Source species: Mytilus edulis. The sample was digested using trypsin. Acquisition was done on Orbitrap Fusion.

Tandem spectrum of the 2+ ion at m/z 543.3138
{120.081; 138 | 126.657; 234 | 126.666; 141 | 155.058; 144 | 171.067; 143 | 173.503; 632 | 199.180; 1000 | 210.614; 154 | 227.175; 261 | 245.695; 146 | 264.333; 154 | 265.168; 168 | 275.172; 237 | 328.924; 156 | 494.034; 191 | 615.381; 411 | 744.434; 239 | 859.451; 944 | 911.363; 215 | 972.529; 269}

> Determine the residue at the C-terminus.
Lysine, written K.

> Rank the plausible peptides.
- ILDEGGIIAGK (prob. 0.99)

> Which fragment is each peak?
199.180  a2+
859.451  y9+
615.381  y7+
972.529  y10+
227.175  b2+
744.434  y8+
275.172  y3+

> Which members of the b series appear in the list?
b2.

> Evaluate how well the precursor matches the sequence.
The mass error is +0.2 ppm, as the calculated m/z is 543.3137.

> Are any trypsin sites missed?
There are none.